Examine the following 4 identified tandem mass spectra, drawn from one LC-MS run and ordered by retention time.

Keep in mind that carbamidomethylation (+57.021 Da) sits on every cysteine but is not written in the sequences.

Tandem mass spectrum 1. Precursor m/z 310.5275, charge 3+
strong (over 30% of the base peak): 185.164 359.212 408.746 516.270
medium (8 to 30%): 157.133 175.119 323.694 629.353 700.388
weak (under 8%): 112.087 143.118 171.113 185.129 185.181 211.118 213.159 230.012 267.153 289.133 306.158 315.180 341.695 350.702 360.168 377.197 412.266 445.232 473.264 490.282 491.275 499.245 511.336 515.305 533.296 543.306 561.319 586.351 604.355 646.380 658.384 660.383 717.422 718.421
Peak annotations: 359.212: y(6)²⁺, 408.746: y(7)²⁺, 516.270: y(4)-NH3, 185.164: a(2), 157.133: internal AL-CO, 175.119: y(1), 629.353: y(5)-NH3, 700.388: y(6)-NH3, 323.694: y(5)²⁺, 143.118: internal VA-CO, 185.129: internal AL, 445.232: y(3)-NH3, 533.296: y(4), 171.113: internal VA, 306.158: y(2), 315.180: y(5)-NH3²⁺, 213.159: b(2), 412.266: internal ALAR, 112.087: imm R-NH3, 646.380: y(5), 350.702: y(6)-NH3²⁺, 267.153: y(4)²⁺, 289.133: y(2)-NH3, 717.422: y(6)
Interpretation: LVALARMR
Estimated confidence: 99%
Modifications: none; Theoretical neutral mass: 928.5640 Da; Precursor mass error: -3.6 ppm; Taxon: Homo sapiens; Neutral mass: 928.561 Da

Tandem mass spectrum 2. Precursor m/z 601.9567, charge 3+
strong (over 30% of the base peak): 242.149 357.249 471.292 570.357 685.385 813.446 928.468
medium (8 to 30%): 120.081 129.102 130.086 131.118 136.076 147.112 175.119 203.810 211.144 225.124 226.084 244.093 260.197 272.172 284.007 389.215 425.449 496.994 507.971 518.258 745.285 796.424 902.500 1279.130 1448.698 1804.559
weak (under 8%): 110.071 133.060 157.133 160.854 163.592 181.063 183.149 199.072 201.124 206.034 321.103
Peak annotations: 357.249: y(3), 242.149: b(2), 685.385: y(6), 570.357: y(5), 928.468: y(8), 813.446: y(7), 471.292: y(4), 796.424: y(7)-NH3, 129.102: y(1)-H2O, 147.112: y(1), 120.081: imm F, 226.084: internal EN-H2O, 244.093: internal EN, 389.215: b(3), 518.258: b(4), 260.197: y(2), 130.086: y(1)-NH3, 211.144: internal PL, 225.124: b(2)-NH3, 183.149: internal PL-CO
Interpretation: IQFENNEDQDVNPLK as its M+1 isotope
Estimated confidence: 90%
Modifications: none; Theoretical neutral mass: 1801.8483 Da; Taxon: Homo sapiens; Neutral mass: 1802.848 Da (M+1 peak)

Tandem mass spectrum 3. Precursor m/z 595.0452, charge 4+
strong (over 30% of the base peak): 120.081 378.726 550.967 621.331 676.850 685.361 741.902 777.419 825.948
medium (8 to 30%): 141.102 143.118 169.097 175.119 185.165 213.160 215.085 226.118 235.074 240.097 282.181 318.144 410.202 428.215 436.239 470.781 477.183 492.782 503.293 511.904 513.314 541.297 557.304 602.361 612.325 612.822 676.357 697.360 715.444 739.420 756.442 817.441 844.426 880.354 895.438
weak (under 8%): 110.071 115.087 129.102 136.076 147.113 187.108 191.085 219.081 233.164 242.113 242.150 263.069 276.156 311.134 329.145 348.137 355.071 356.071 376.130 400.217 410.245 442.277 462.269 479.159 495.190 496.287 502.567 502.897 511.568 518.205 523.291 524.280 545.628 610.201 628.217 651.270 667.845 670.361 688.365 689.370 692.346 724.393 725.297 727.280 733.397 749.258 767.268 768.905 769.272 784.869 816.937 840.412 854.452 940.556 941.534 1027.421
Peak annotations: 378.726: y(6)²⁺, 825.948: y(14)²⁺, 685.361: y(11)²⁺, 621.331: y(10)²⁺, 120.081: imm F, 741.902: y(12)²⁺, 676.850: y(11)-NH3²⁺, 550.967: y(14)³⁺, 777.419: y(13)²⁺, 557.304: y(9)²⁺, 169.097: internal PA, 513.314: y(4), 612.822: y(10)-NH3²⁺, 756.442: y(6), 492.782: y(8)²⁺, 175.119: y(1), 226.118: internal PQ, 141.102: internal PA-CO, 817.441: y(14)-NH3²⁺, 676.357: y(11)-H2O²⁺, 436.239: y(7)²⁺, 612.325: y(10)-H2O²⁺, 739.420: y(6)-NH3, 282.181: internal PAL, 318.144: internal SMV, 768.905: y(13)-NH3²⁺, 816.937: y(14)-H2O²⁺, 242.150: internal LQ, 854.452: y(7)-NH3, 191.085: internal SM-CO, 219.081: internal SM, 496.287: y(4)-NH3
Interpretation: TCFSMVPALQQELDSRPQLR as its M+1 isotope
Estimated confidence: 90%
Modifications: only the fixed ones; Theoretical neutral mass: 2375.1726 Da; Taxon: Homo sapiens; Neutral mass: 2376.152 Da (M+1 peak)

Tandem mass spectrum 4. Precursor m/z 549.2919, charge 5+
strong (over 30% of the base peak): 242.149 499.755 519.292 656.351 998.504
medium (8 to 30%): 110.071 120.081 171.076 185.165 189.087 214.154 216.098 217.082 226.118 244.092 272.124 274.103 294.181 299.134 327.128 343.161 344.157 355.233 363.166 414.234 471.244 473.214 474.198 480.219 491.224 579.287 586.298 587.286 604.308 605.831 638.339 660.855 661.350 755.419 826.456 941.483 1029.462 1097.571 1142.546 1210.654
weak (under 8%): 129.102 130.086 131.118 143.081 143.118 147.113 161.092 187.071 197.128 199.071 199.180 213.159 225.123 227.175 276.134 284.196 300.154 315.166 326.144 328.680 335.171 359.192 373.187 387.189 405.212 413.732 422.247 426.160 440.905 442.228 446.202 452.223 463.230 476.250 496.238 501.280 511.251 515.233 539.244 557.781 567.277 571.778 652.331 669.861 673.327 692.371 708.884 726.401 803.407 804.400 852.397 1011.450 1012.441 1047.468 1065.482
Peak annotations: 519.292: y(4), 998.504: y(9), 499.755: y(9)²⁺, 656.351: y(5), 242.149: internal LQ, 661.350: y(12)-NH3²⁺, 605.831: y(11)²⁺, 491.224: b(5), 1097.571: y(10), 185.165: internal LV-CO, 327.128: b(4)-NH3, 474.198: b(5)-NH3, 294.181: y(2), 826.456: y(7), 120.081: imm F, 343.161: internal VGDA, 355.233: internal ILQ, 473.214: b(5)-H2O, 604.308: b(6), 274.103: internal SEG, 755.419: y(6), 586.298: b(6)-H2O, 226.118: internal PQ, 272.124: internal VGD, 941.483: y(8), 587.286: b(6)-NH3, 344.157: b(4), 110.071: imm H, 660.855: y(12)-H2O²⁺, 363.166: internal SGAF, 244.092: internal GDA, 214.154: internal LQ-CO, 171.076: internal ST-H2O, 1210.654: y(11), 471.244: y(8)²⁺, 216.098: b(2), 217.082: internal SE, 414.234: y(7)²⁺ 13C, 189.087: internal ST, 413.732: y(7)²⁺, 199.180: internal LI-CO, 673.327: b(7)-H2O, 326.144: b(4)-H2O, 284.196: internal GLI, 147.113: y(1), 1065.482: b(11), 129.102: y(1)-H2O, 726.401: y(13)²⁺, 199.071: b(2)-NH3, 373.187: internal PQF, 328.680: y(5)²⁺, 276.134: internal QF, 387.189: internal SEGL, 213.159: internal LV, 227.175: internal LI, 669.861: y(12)²⁺, 405.212: y(3)-NH3, 1047.468: b(11)-H2O, 300.154: internal EGL, 187.071: internal EG, 463.230: a(5), 130.086: y(1)-NH3, 501.280: y(4)-H2O, 161.092: internal ST-CO
Interpretation: QSGAFLSTSEGLILQLVGDAVHPQFK
Estimated confidence: 99%
Modifications: none; Theoretical neutral mass: 2741.4388 Da; Precursor mass error: -5.7 ppm; Taxon: Homo sapiens; Neutral mass: 2741.423 Da

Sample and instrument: Derived from Homo sapiens. The digestion used trypsin. The spectra were recorded with HCD fragmentation.